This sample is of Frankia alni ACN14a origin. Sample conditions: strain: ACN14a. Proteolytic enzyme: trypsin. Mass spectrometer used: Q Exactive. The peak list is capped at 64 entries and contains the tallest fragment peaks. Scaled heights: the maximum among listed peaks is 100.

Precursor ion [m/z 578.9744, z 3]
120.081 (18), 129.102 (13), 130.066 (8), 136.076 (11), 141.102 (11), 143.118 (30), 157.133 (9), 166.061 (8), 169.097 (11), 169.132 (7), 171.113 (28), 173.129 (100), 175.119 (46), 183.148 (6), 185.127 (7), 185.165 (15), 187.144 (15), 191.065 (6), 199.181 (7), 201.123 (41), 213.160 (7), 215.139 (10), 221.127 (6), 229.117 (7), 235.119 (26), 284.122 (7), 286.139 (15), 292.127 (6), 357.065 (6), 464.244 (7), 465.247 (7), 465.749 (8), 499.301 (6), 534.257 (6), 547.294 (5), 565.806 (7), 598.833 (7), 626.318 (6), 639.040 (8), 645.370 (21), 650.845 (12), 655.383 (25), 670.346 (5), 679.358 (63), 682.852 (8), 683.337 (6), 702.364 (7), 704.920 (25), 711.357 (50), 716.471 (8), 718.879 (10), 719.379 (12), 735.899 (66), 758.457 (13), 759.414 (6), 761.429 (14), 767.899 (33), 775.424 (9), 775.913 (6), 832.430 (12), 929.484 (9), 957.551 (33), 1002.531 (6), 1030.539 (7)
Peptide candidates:
1. SIIGSM(ox)TVEEIIRDR (very likely)
Molecular formula: C72H127N21O26S
Calculated monoisotopic mass: 1733.8982 Da
Explained intensity: 44%
Bonds covered: 4 of 14
Protein: Membrane protein (Partial) putative signaling pathway G-protein coupled receptor protein (FRAAL0521, Q0RTA5)
Location: 112-126
Precursor neutral mass: 1733.901 Da
Residues whose order the peaks leave open: S1-I2, S5-D14
Ion assignments:
120.081 18 ?
129.102 13 ?
130.066 8 ?
136.076 11 ?
141.102 11 ?
143.118 30 ?
157.133 9 ?
166.061 8 ?
169.097 11 ?
169.132 7 ?
171.113 28 ?
173.129 100 a2
175.119 46 y1
183.148 6 ?
185.127 7 ?
185.165 15 ?
187.144 15 ?
191.065 6 ?
199.181 7 ?
201.123 41 b2
213.160 7 ?
215.139 10 ?
221.127 6 ?
229.117 7 ?
235.119 26 ?
284.122 7 ?
286.139 15 ?
292.127 6 ?
357.065 6 ?
464.244 7 ?
465.247 7 ?
465.749 8 ?
499.301 6 ?
534.257 6 ?
547.294 5 ?
565.806 7 ?
598.833 7 ?
626.318 6 ?
639.040 8 ?
645.370 21 ?
650.845 12 y11-CH4SO++
655.383 25 y5-NH3
670.346 5 ?
679.358 63 y12-CH4SO++
682.852 8 y11++
683.337 6 ?
702.364 7 ?
704.920 25 ?
711.357 50 y12++
716.471 8 ?
718.879 10 ?
719.379 12 ?
735.899 66 y13-CH4SO++
758.457 13 ?
759.414 6 ?
761.429 14 ?
767.899 33 y13++
775.424 9 ?
775.913 6 ?
832.430 12 ?
929.484 9 ?
957.551 33 ?
1002.531 6 ?
1030.539 7 ?